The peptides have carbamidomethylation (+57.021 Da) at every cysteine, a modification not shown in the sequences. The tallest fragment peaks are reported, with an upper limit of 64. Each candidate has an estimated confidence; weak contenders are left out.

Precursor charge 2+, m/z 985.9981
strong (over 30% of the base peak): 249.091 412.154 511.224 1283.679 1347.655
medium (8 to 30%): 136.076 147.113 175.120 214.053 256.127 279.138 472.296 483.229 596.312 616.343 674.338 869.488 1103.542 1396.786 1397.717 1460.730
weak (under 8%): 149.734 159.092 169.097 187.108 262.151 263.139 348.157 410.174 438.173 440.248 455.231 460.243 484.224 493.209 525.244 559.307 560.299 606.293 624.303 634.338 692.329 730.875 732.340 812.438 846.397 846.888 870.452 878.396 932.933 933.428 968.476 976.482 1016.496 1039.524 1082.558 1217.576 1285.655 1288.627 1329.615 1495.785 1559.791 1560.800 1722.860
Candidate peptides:
1. TM(ox)YVLPFSM(ox)GPVGSPLSR [99%]
Molecular formula: C88H139N21O26S2; Cleavages seen: 10 of 17; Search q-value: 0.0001; Species: Homo sapiens
Fragment ions:
mz,ion
1347.655,y13
1283.679,y13-CH4SO
412.154,b3
249.091,b2
511.224,b4
483.229,a4
1460.730,y14
674.338,y13++
869.488,y9
616.343,y6
472.296,y4
1103.542,y11
175.120,y1
596.312,a5
136.076,Y immonium
624.303,b5
493.209,b4-H2O
410.174,int M(ox)YV
263.139,int YV
606.293,b5-H2O
730.875,y14++
348.157,b3-CH4SO
262.151,y2
1722.860,y16

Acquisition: The origin of the sample is Homo sapiens. The sample: material: kidney biopsy, formalin-fixed paraffin-embedded; clinical group: focal segmental glomerulosclerosis (children). The proteins had been digested by trypsin. MS instrument: Q Exactive HF | fragmentation: HCD.